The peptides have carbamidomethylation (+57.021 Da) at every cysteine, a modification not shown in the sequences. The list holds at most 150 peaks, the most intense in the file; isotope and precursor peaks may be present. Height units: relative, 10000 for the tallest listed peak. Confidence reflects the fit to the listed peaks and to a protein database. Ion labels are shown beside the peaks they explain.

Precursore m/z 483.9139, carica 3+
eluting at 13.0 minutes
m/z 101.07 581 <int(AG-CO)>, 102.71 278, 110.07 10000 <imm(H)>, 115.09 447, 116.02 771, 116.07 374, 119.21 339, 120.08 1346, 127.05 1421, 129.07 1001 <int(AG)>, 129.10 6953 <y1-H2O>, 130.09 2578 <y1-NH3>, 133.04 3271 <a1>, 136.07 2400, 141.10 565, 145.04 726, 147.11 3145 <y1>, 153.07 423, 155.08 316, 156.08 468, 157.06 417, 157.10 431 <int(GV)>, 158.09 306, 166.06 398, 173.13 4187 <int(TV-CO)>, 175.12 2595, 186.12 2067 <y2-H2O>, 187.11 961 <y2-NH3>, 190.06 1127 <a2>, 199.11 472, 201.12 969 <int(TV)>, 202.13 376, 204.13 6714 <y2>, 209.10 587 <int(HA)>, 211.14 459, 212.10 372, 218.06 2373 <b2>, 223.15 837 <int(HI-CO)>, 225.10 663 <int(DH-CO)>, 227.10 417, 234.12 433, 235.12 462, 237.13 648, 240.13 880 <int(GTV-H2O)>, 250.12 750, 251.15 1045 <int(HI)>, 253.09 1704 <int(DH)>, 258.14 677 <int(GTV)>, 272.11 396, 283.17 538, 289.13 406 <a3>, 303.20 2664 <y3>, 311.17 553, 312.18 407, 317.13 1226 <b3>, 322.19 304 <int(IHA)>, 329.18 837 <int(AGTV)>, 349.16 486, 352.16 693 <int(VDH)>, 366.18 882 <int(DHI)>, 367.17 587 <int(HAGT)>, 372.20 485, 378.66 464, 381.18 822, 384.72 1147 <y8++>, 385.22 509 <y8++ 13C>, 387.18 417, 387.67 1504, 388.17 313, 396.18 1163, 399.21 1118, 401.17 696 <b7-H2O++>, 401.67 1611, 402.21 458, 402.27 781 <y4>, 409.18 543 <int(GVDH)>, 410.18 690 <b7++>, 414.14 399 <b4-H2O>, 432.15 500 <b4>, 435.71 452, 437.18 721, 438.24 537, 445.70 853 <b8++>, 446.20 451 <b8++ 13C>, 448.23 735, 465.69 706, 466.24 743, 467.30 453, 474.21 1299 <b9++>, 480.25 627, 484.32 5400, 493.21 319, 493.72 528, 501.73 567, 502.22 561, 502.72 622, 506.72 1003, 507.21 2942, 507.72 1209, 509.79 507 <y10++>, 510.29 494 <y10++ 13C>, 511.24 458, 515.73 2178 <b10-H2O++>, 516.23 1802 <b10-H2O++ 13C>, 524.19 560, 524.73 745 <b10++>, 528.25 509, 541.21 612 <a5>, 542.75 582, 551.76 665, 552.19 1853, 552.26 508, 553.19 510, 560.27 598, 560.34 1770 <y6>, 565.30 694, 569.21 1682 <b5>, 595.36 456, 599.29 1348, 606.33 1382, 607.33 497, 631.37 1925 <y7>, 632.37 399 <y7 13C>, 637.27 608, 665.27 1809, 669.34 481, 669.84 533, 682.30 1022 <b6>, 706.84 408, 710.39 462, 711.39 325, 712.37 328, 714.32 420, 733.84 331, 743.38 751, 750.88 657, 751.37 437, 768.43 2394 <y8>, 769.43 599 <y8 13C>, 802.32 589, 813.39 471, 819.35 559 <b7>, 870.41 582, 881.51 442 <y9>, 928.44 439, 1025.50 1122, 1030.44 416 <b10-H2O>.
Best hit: CGVDHIHAGTVVGK (0.99)
Molecular formula: C61H100N20O19S
Theoretical neutral mass: 1448.7194 Da
Error: +0.3 ppm
Matched intensity: 56%
Bond coverage: 12 of 13
Observed mass: 1448.720 Da
Specificity: one end was not made by the enzyme
Order not shown by the fragments: C1-G2

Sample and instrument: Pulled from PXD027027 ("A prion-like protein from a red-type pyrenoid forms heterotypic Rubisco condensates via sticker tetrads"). Source species: Phaeodactylum tricornutum CCAP 1055/1. Proteins were subjected to digestion with trypsin. The instrument in this experiment was Q Exactive; ions were fragmented by HCD.